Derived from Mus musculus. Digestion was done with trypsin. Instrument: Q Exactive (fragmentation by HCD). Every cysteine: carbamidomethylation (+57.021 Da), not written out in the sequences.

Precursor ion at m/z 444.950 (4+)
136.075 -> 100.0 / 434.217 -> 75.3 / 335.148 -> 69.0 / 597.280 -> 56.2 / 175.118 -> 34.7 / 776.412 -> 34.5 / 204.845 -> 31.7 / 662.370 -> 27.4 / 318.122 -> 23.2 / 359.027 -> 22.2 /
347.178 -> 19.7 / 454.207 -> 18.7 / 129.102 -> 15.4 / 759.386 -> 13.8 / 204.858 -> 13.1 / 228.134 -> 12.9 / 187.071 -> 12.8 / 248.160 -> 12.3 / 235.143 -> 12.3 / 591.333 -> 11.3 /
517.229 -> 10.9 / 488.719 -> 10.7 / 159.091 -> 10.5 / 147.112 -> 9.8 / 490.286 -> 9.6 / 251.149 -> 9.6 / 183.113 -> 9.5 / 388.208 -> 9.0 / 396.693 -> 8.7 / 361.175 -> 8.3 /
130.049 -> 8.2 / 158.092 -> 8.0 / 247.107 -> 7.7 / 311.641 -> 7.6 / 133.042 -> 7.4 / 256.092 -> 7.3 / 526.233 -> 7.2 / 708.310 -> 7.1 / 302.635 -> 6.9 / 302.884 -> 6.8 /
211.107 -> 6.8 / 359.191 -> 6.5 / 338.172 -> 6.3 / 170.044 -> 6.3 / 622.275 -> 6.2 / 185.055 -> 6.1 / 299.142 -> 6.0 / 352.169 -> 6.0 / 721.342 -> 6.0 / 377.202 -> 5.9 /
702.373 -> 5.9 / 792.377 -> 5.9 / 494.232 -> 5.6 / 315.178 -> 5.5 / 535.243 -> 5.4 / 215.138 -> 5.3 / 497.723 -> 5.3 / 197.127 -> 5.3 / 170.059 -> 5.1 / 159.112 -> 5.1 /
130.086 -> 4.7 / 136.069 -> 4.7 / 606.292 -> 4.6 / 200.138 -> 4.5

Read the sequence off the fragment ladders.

Precursor (4+) at m/z 444.950: neutral mass 1775.771 Da.

Beginning at water plus a proton (19.018), read the y ions from the C-terminus:
y1 175.118: +156.100 = R
y2 335.148: +160.030 = C(+57.02)
y3 434.217: +99.069 = V
y4 597.280: +163.063 = Y
Interval from the last y ion to the full peptide (MH+): 1179.50 = a gap, left open

b ions in order from the N-terminus, measured from a proton (1.007):
b2 251.149: +250.142 = a gap that could be H + L/I
b3 388.208: +137.059 = H
b4 535.243: +147.035 = M(+15.99)
b5 622.275: +87.032 = S
b6 721.342: +99.067 = V
b7 792.377: +71.035 = A

b 792.377 plus y 597.280 differs from the neutral mass plus two protons by 388.13 = a gap, left open

Sequence with mass gaps: [250.142]HM[Oxidation]SVA[388.13]YVCR.

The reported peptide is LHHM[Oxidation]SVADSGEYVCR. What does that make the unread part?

250.142: LH, 250.143 by calculation
388.13: DSGE, 388.123 by calculation
Total: 1775.772 Da calculated, 1775.771 Da from the precursor.

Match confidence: 0.99
Identified fragments:
133.042: imm. C(cam)
136.075: imm. Y
158.092: y1-17
175.118: y1
187.071: internal AD
251.149: b2
299.142: y4(2+)
302.635: b5-18(2+)
311.641: b5(2+)
318.122: y2-17
335.148: y2
352.169: b6-18(2+)
361.175: b6(2+)
388.208: b3
396.693: b7(2+)
434.217: y3
454.207: b8(2+)
488.719: b9-18(2+)
497.723: b9(2+)
517.229: b4-18
526.233: b10(2+)
535.243: b4
597.280: y4
622.275: b5
708.310: y5-18
721.342: b6
792.377: b7
Likely co-fragmented peptide: INATLETK/2 at m/z 445.25, with y1 147.112, b2 228.134, y2 248.160, y3 377.202, y4 490.286, y5 591.333, y6 662.370, y7 776.412